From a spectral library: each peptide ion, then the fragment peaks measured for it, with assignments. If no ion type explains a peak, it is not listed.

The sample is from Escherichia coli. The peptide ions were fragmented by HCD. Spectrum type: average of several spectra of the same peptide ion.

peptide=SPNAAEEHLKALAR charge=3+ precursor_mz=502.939
m/z 110.072 I 100 = immonium H
m/z 157.098 I 50 = a2+
m/z 158.094 I 13 = y1-NH3+
m/z 175.121 I 33 = y1+
m/z 185.094 I 27 = b2+
m/z 246.158 I 9 = y2+
m/z 404.764 I 14 = y7++
m/z 430.280 I 27 = y4+
m/z 469.286 I 9 = y8++
m/z 473.932 I 43 = y13+++
m/z 496.940 I 9 = parent-H2O+++
m/z 497.274 I 13 = parent-H2O+++ isotope
m/z 524.803 I 10 = y9-H2O++
m/z 533.808 I 19 = y9++
m/z 558.377 I 28 = y5+
m/z 569.327 I 60 = y10++
m/z 604.845 I 58 = y11++
m/z 653.352 I 22 = y12-NH3++
m/z 661.866 I 76 = y12++
m/z 671.461 I 19 = y6+
Reliability: 99%

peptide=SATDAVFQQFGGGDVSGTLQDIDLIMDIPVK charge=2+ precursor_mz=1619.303
m/z 343.234 I 100 = y3+
m/z 357.140 I 10 = b4-H2O+
m/z 428.177 I 27 = b5-H2O+
m/z 429.186 I 7 = b5-H2O+ isotope
m/z 446.189 I 25 = b5+
m/z 456.319 I 32 = y4+
m/z 517.260 I 7 = a6+
m/z 527.246 I 28 = b6-H2O+
m/z 545.262 I 27 = b6+
m/z 571.348 I 15 = y5+
m/z 674.312 I 12 = b7-H2O+
m/z 692.323 I 14 = b7+
m/z 702.384 I 39 = y6+
m/z 802.371 I 7 = b8-H2O+
m/z 815.478 I 16 = y7+
m/z 816.470 I 8 = y7+ isotope
m/z 820.384 I 10 = b8+
m/z 928.557 I 21 = y8+
m/z 930.427 I 8 = b9-H2O+
m/z 948.444 I 14 = b9+
m/z 1043.582 I 20 = y9+
m/z 1077.491 I 7 = b10-H2O+
m/z 1095.509 I 11 = b10+
m/z 1156.660 I 15 = y10+
m/z 1271.687 I 15 = y11+
m/z 1399.750 I 14 = y12+
m/z 1400.734 I 9 = y12+ isotope
m/z 1512.820 I 10 = y13+
m/z 1613.865 I 6 = y14+
m/z 1670.907 I 26 = y15+
m/z 1757.947 I 29 = y16+
m/z 1857.007 I 13 = y17+
m/z 2086.071 I 12 = y20+
m/z 2143.097 I 28 = y21+
m/z 2401.178 I 9 = y23-NH3+
Reliability: 99%